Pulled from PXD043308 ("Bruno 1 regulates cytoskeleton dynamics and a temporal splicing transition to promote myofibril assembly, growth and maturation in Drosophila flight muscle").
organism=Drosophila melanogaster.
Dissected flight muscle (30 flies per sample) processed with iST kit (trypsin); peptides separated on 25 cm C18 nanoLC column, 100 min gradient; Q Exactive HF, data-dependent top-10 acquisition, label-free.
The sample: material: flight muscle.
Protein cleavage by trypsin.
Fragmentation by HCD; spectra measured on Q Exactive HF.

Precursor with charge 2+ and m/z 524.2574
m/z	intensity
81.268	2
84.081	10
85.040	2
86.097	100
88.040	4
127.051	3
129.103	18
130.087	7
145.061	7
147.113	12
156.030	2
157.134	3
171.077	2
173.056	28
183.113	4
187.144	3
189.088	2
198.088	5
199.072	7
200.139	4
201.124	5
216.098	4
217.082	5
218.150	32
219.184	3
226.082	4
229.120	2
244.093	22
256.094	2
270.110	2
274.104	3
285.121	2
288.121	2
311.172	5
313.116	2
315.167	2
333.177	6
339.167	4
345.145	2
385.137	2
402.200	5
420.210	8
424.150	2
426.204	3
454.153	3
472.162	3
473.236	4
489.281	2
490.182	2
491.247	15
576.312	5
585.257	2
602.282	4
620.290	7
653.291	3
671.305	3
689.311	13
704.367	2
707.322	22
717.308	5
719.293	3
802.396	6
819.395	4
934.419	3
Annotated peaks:
489.281  y(4)
576.312  y(5)
704.367  y(6)
819.395  y(7)
934.419  y(8)
229.120  b(2)
201.124  a(2)
315.167  internal-SNL
402.200  internal-SSNL
86.097  imm(L/I)
88.040  imm(D)
Best match: LDDQSSNLR
How sure: 0.99
Mods: none
Calculated monoisotopic mass: 1046.4993 Da
Error: +0.9 ppm
Explained intensity: 29%
Backbone bonds with an ion: 5 of 8
Protein's organism: Drosophila melanogaster
Order not shown by the fragments: S6-R9